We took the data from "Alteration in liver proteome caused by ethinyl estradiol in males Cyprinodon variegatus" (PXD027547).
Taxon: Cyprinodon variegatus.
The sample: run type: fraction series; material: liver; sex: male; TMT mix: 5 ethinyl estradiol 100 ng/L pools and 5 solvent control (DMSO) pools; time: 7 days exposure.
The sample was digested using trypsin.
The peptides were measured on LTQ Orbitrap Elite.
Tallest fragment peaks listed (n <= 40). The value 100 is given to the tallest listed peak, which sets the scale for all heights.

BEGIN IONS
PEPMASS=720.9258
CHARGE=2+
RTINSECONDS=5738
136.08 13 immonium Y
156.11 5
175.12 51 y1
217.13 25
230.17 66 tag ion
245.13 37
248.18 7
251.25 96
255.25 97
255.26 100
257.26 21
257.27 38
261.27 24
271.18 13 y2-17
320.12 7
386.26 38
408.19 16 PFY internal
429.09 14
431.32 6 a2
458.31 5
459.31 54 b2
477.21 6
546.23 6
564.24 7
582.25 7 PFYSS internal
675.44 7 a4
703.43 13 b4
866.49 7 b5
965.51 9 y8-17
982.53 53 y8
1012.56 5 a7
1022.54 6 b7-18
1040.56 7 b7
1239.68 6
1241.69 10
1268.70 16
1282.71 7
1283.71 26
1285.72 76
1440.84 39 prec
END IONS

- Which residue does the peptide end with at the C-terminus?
  Arginine, R.

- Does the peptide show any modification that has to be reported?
  Yes, namely a TMT 6/10/11-plex tag on K2.

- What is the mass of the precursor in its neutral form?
  1439.837 Da; that is (m/z − 1.00728) times 2.

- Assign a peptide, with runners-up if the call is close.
  TK(tmt)PFYSSLLR
Conf.: confident, 99%

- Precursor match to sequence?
  With a calculated m/z of 720.9242, the error comes to +2.2 ppm.

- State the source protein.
  Nucleoside diphosphate kinase (A0A3Q2DTG4), residues 101 to 110 (shared; other genes: 1).

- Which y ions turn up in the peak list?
  y1 and y8.